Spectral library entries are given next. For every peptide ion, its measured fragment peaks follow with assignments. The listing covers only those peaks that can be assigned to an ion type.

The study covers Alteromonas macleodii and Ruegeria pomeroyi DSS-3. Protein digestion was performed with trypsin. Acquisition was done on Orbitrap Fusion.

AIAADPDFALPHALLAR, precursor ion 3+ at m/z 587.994
157.133,"74"(a2) 158.092,"3"(y1-NH3) 175.119,"17"(y1) 183.149,"3"(internal LP-CO) 185.092,"9"(internal DP-CO)
185.128,"47"(b2) 211.144,"4"(internal LP) 213.087,"27"(internal DP) 219.112,"5"(internal FA) 246.156,"4"(y2)
256.165,"17"(b3) 258.107,"10"(internal AAD) 263.102,"2"(internal DF) 328.112,"10"(internal DPD) 334.138,"4"(internal DFA)
340.711,"3"(y6(2+)) 359.239,"5"(y3) 360.155,"16"(internal PDF) 389.240,"9"(y7(2+)) 419.241,"4"(internal ALPH)
431.192,"16"(internal PDFA) 472.324,"4"(y4) 475.181,"2"(internal DPDF) 543.359,"10"(y5) 544.279,"7"(internal PDFAL)
554.834,"5"(y10(2+)) 612.343,"4"(y11(2+)) 660.874,"16"(y12(2+)) 680.418,"6"(y6) 777.472,"100"(y7)
890.555,"17"(y8) 961.591,"19"(y9) 1108.663,"9"(y10) 1223.684,"5"(y11) 1320.734,"4"(y12)
Estimated confidence: confident

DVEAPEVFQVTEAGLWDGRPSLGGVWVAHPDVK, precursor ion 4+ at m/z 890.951
159.092,"33"(immonium W) 169.097,"8"(internal AP) 187.108,"100"(a2) 199.108,"18"(internal PE-CO) 201.088,"7"(internal EA)
213.087,"8"(internal PD) 215.103,"68"(b2) 227.103,"55"(internal PE) 246.181,"26"(y2) 276.135,"17"(internal FQ)
298.140,"8"(internal EAP) 312.155,"8"(internal PDV) 326.170,"42"(internal PEV) 344.145,"64"(b3) 375.203,"12"(internal VFQ)
415.183,"18"(b4) 458.262,"42"(y4) 473.239,"8"(internal PEVF) 595.322,"9"(y5) 601.301,"15"(internal PEVFQ)
666.357,"12"(y6) 700.366,"13"(internal PEVFQV) 837.953,"15"(y16(2+)) 951.496,"10"(y8) 988.513,"12"(y18(2+))
989.011,"18"(y18(2+) 13C) 1049.541,"9"(y29(3+)) 1049.876,"22"(y29(3+) 13C) 1073.565,"19"(y20(2+)) 1074.061,"31"(y20(2+) 13C)
1109.084,"16"(y21(2+)) 1173.615,"14"(y22(2+)) 1215.604,"8"(b11) 1224.135,"26"(y23(2+)) 1273.667,"16"(y24(2+))
1411.235,"8"(y26(2+)) 1411.733,"21"(y26(2+) 13C) 1460.765,"6"(y27(2+))
Estimated confidence: confident

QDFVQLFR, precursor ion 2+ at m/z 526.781
158.092,"13"(y1-NH3) 175.119,"58"(y1) 214.154,"5"(internal QL-CO) 216.097,"10"(a2) 219.149,"20"(internal FV-CO)
226.082,"42"(b2-H2O) 227.065,"13"(b2-NH3) 228.134,"12"(internal VQ) 235.107,"6"(internal DF-CO) 242.150,"5"(internal QL)
244.092,"24"(b2) 247.143,"6"(internal FV) 263.102,"5"(internal DF) 305.160,"15"(y2-NH3) 322.187,"34"(y2)
373.149,"15"(b3-H2O) 374.132,"16"(b3-NH3) 375.202,"7"(internal FVQ) 391.159,"12"(b3) 418.241,"5"(y3-NH3)
435.271,"51"(y3) 472.214,"6"(b4-H2O) 473.203,"10"(b4-NH3) 517.774,"65"(precursor-H2O(2+)) 545.318,"13"(y4-H2O)
546.305,"30"(y4-NH3) 563.329,"100"(y4) 600.278,"6"(b5-H2O) 662.397,"56"(y5) 713.364,"4"(b6-H2O)
809.465,"65"(y6) 924.492,"21"(y7)
Estimated confidence: confident